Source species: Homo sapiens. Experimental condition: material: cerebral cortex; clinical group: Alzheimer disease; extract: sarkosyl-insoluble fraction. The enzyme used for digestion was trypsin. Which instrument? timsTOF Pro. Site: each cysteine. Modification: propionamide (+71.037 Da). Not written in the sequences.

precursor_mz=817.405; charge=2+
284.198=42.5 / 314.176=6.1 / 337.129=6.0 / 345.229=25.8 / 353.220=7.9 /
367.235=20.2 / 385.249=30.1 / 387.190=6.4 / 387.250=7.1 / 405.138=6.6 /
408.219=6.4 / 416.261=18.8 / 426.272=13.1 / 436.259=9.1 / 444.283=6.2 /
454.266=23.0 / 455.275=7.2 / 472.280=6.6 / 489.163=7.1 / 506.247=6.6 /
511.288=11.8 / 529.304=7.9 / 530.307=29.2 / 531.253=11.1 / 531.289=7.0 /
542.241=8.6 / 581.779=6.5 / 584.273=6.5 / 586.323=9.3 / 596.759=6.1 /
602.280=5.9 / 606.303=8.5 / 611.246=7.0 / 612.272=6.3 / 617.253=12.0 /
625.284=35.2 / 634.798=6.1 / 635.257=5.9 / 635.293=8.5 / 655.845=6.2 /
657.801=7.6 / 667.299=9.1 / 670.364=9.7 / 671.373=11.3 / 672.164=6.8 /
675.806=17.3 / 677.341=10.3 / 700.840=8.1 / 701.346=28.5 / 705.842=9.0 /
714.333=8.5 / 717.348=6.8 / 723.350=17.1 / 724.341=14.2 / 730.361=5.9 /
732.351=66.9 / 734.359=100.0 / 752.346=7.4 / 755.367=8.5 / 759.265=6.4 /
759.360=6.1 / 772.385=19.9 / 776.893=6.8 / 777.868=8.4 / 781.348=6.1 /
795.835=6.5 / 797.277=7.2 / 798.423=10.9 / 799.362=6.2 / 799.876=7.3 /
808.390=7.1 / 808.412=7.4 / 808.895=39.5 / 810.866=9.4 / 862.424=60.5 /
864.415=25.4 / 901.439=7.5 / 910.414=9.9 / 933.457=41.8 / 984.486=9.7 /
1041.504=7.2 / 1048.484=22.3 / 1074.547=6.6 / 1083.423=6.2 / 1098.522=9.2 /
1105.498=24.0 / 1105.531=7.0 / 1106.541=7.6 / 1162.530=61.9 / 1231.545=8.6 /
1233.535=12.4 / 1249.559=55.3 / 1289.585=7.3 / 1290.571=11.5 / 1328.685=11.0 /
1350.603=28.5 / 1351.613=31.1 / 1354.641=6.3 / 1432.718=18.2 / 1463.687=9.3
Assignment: AVLTSGGDAQGM[Oxidation]NAAVR [confident]
Mods: oxidation on M12
Cleavages seen: 13 of 16
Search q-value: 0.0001
Source protein: ATP-dependent 6-phosphofructokinase, muscle type (PFKM, P08237)
Organism: Homo sapiens
Observed mass: 1632.795 Da
Stretches of unproven order: A1-V2, A15-R17
Labelled peaks: b3 = 284.198; y3 = 345.229; b4-H2O = 367.235; b4 = 385.249; y4 = 416.261; a5 = 444.283; b5-H2O = 454.266; b5 = 472.280; b6-H2O = 511.288; b6 = 529.304; y5 = 530.307; b7 = 586.323; y13^2 = 625.284; y14-NH3^2 = 667.299; y7-CH4SO = 670.364; y14^2 = 675.806; y6 = 677.341; b8 = 701.346; y7-NH3 = 717.348; y15-H2O^2 = 723.350; y15^2 = 732.351; y7 = 734.359; b9 = 772.385; y8-CH4SO = 798.423; parent-H2O^2 = 808.390; parent-NH3^2 = 808.895; y8 = 862.424; y9 = 933.457; y10-CH4SO = 984.486; y11-CH4SO = 1041.504; y10 = 1048.484; y11 = 1105.498; y12 = 1162.530; y13-H2O = 1231.545; y13 = 1249.559; b14 = 1289.585; y14 = 1350.603; y14 isotope = 1351.613; y15 = 1463.687